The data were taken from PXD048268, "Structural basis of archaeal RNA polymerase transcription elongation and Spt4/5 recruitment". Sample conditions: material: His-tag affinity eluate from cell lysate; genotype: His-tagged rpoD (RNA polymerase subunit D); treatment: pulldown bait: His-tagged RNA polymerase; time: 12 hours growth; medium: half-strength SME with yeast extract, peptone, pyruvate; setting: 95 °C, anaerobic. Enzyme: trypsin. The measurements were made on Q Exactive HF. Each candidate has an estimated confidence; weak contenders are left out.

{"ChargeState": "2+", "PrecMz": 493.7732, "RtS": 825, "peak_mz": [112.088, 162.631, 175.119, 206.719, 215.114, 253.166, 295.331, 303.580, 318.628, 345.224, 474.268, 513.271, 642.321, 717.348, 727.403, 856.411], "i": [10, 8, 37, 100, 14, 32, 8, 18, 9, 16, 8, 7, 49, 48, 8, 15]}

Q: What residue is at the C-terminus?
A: Arginine [R].

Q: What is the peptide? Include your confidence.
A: IRNEEIGR, 99%

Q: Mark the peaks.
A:
112.088	immonium R-NH3
175.119	y1
215.114	y2-NH3
253.166	b2-NH3
345.224	y3
474.268	y4
513.271	b4
642.321	b5
717.348	y6
856.411	y7-NH3

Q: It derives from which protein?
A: Hydroxymethylglutaryl-CoA synthase (PF0972, Q51798), residues 25 to 32.